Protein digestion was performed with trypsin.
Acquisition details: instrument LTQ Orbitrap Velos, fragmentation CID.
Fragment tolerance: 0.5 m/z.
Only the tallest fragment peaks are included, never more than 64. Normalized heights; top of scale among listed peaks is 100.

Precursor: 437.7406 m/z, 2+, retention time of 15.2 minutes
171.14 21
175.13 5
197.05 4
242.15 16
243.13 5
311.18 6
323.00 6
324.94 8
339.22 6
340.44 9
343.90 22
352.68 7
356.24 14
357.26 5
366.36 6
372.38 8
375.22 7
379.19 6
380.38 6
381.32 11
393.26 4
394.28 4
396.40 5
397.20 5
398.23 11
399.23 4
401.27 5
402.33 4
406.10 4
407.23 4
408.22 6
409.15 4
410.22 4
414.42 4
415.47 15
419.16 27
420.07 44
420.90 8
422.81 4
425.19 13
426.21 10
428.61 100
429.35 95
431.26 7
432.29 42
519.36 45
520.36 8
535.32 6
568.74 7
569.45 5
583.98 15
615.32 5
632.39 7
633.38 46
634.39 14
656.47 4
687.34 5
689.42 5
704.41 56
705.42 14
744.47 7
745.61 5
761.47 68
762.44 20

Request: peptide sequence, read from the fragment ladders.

The precursor is at m/z 437.7406, its charge is 2+, and its neutral mass is 873.467 Da.

Reading the y ions from the C-terminus, with water plus a proton (19.018) as the start:
y1 175.13: +156.11 = R
y3 375.22: +200.09 = a gap consistent with A + E, or L/I + S, or T + V
y4 432.29: +57.07 = G
y5 519.36: +87.07 = S
y6 633.38: +114.02 = N
y7 704.41: +71.03 = A
y8 761.47: +57.06 = G
Going from the last y ion to the whole peptide (MH+): 113.00 = L/I

b ions in order from the N-terminus, measured from a proton (1.007):
b2 171.14: +170.13 = a gap consistent with A + V, or G + L/I
b3 242.15: +71.01 = A
b4 356.24: +114.09 = N

These steps get as far as LGANSG<200.09>R, leaving the gaps open. L is written for L/I.

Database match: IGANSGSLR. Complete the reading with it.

The gap of 200.09 is SL, calculated 200.116.
The peptide's calculated mass is 873.467 Da.

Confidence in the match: high
Peak labels: 171.14 (b2), 175.13 (y1), 242.15 (b3), 339.22 (b4-NH3), 343.90 (y7-H2O 2+), 356.24 (b4), 375.22 (y3), 381.32 (y8 2+), 425.19 (b5-H2O), 428.61 (precursor-H2O 2+), 432.29 (y4), 519.36 (y5), 520.36 (y5 isotope), 615.32 (y6-H2O), 633.38 (y6), 634.39 (y6 isotope), 687.34 (y7-NH3), 704.41 (y7), 705.42 (y7 isotope), 744.47 (y8-NH3), 761.47 (y8), 762.44 (y8 isotope)